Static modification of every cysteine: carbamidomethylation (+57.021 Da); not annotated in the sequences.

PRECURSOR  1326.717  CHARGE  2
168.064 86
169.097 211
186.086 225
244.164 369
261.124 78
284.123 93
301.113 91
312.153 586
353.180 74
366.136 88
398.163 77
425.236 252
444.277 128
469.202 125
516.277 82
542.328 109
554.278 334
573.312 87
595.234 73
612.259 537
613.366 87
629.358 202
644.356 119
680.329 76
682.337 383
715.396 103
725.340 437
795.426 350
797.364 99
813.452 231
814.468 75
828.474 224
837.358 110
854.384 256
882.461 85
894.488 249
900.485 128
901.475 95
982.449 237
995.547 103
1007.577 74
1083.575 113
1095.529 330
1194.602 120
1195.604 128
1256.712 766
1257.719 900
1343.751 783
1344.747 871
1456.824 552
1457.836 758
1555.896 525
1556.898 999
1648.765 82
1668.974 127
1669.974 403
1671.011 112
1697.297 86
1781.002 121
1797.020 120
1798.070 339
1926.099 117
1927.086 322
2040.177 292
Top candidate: no confident match

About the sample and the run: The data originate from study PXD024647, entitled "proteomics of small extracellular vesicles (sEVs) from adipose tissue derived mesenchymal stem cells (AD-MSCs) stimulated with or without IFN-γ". Derived from Homo sapiens. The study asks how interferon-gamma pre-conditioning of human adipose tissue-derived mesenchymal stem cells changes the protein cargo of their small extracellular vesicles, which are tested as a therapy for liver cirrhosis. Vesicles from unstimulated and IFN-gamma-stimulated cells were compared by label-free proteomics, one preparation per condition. Sample conditions: strain: adipose tissue-derived mesenchymal stem cells (passage 4); material: small extracellular vesicles from culture supernatant; treatment: interferon gamma pre-conditioning; medium: serum-free advanced DMEM with GlutaMAX; time: 48 h conditioning; extract: ultracentrifugation-enriched small extracellular vesicles, tryptic digest. Cleavage enzyme: trypsin. Spectrometer: Q Exactive HF.